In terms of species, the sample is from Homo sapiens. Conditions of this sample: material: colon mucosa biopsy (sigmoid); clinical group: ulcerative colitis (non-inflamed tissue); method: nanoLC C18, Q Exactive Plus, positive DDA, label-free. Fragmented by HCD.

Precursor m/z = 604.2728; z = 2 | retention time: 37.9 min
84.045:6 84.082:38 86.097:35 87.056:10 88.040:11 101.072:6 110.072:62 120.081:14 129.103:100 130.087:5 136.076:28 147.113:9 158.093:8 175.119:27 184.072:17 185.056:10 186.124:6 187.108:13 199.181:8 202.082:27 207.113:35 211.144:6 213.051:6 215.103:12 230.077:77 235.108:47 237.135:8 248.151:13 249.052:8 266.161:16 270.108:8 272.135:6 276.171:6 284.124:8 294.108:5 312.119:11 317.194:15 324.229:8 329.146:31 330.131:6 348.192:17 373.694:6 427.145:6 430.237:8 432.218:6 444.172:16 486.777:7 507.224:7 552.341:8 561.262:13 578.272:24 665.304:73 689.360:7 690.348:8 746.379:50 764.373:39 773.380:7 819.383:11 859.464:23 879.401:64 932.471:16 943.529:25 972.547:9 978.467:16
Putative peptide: NDVDVSGTMNR, secure
Theoretical neutral mass: 1206.5299 Da
Mass error: +0.9 ppm
Cleavages seen: 6 of 10
Protein: Heat shock 70 kDa protein 4 (HSPA4, P34932)
Location: 293-303
Organism: Homo sapiens
Precursor neutral mass: 1206.531 Da
Interpreted peaks:
175.119: y(1)
578.272: y(5)
665.304: y(6)
764.373: y(7)
879.401: y(8)
978.467: y(9)
230.077: b(2)
329.146: b(3)
444.172: b(4)
158.093: y(1)-NH3
272.135: y(2)-NH3
213.051: b(2)-NH3
312.119: b(3)-NH3
427.145: b(4)-NH3
87.056: a(1)
202.082: a(2)
330.131: int(DVD)
88.040: imm D